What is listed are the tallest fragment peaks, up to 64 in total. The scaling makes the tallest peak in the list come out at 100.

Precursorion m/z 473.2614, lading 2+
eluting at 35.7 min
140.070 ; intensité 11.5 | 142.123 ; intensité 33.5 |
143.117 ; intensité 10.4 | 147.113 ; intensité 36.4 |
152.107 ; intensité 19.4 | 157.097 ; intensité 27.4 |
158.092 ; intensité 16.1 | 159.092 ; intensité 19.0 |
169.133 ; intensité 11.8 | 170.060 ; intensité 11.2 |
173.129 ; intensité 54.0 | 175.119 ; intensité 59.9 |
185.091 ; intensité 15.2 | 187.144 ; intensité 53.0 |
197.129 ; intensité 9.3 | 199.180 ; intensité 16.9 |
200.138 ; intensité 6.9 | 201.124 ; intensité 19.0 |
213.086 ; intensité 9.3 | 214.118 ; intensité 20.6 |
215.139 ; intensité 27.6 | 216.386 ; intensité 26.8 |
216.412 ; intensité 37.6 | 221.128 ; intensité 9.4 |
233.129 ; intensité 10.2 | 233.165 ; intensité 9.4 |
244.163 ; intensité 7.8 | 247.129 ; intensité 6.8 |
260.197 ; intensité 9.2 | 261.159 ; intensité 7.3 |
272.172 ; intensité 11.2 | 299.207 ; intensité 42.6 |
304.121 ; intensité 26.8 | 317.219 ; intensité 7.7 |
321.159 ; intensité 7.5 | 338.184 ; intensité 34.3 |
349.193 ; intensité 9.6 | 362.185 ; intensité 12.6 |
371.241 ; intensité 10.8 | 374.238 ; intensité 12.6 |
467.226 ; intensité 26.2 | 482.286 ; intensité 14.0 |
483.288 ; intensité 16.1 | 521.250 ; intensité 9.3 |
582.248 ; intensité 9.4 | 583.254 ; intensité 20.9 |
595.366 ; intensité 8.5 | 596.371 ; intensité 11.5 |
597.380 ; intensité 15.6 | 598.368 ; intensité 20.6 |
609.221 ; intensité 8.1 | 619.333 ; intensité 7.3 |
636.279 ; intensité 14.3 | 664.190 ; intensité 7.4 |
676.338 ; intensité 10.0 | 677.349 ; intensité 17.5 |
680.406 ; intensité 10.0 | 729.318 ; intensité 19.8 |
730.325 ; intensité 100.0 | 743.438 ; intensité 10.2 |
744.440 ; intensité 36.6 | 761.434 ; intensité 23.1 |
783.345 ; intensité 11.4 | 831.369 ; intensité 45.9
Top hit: SPYNLVPR
Certainty: 90%
PTMs: none; Intensity explained: 15%; Backbone bonds with an ion: 5 of 7; Taxon: Bos taurus; Precursor neutral mass: 944.508 Da
Fragment ions:
140.070 ; intensité 11.5 unassigned | 142.123 ; intensité 33.5 unassigned |
143.117 ; intensité 10.4 unassigned | 147.113 ; intensité 36.4 unassigned |
152.107 ; intensité 19.4 unassigned | 157.097 ; intensité 27.4 a2 |
158.092 ; intensité 16.1 y1-NH3 | 159.092 ; intensité 19.0 unassigned |
169.133 ; intensité 11.8 unassigned | 170.060 ; intensité 11.2 unassigned |
173.129 ; intensité 54.0 unassigned | 175.119 ; intensité 59.9 y1 |
185.091 ; intensité 15.2 b2 | 187.144 ; intensité 53.0 unassigned |
197.129 ; intensité 9.3 unassigned | 199.180 ; intensité 16.9 unassigned |
200.138 ; intensité 6.9 unassigned | 201.124 ; intensité 19.0 unassigned |
213.086 ; intensité 9.3 unassigned | 214.118 ; intensité 20.6 unassigned |
215.139 ; intensité 27.6 unassigned | 216.386 ; intensité 26.8 unassigned |
216.412 ; intensité 37.6 unassigned | 221.128 ; intensité 9.4 unassigned |
233.129 ; intensité 10.2 unassigned | 233.165 ; intensité 9.4 unassigned |
244.163 ; intensité 7.8 unassigned | 247.129 ; intensité 6.8 unassigned |
260.197 ; intensité 9.2 unassigned | 261.159 ; intensité 7.3 unassigned |
272.172 ; intensité 11.2 y2 | 299.207 ; intensité 42.6 unassigned |
304.121 ; intensité 26.8 unassigned | 317.219 ; intensité 7.7 unassigned |
321.159 ; intensité 7.5 unassigned | 338.184 ; intensité 34.3 unassigned |
349.193 ; intensité 9.6 unassigned | 362.185 ; intensité 12.6 unassigned |
371.241 ; intensité 10.8 y3 | 374.238 ; intensité 12.6 unassigned |
467.226 ; intensité 26.2 unassigned | 482.286 ; intensité 14.0 unassigned |
483.288 ; intensité 16.1 unassigned | 521.250 ; intensité 9.3 unassigned |
582.248 ; intensité 9.4 unassigned | 583.254 ; intensité 20.9 unassigned |
595.366 ; intensité 8.5 unassigned | 596.371 ; intensité 11.5 unassigned |
597.380 ; intensité 15.6 unassigned | 598.368 ; intensité 20.6 y5 |
609.221 ; intensité 8.1 unassigned | 619.333 ; intensité 7.3 unassigned |
636.279 ; intensité 14.3 unassigned | 664.190 ; intensité 7.4 unassigned |
676.338 ; intensité 10.0 unassigned | 677.349 ; intensité 17.5 unassigned |
680.406 ; intensité 10.0 unassigned | 729.318 ; intensité 19.8 unassigned |
730.325 ; intensité 100.0 unassigned | 743.438 ; intensité 10.2 unassigned |
744.440 ; intensité 36.6 unassigned | 761.434 ; intensité 23.1 y6 |
783.345 ; intensité 11.4 unassigned | 831.369 ; intensité 45.9 unassigned

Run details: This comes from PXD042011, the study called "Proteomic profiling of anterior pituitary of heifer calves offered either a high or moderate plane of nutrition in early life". Material from Bos taurus was analysed. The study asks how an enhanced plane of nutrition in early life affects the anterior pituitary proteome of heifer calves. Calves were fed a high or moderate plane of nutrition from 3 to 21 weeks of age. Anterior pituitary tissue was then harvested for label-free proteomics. The sample: material: anterior pituitary; time: 21 weeks of age. The proteins were cleaved with trypsin. Fragment spectra were generated by HCD and measured on Q Exactive HF.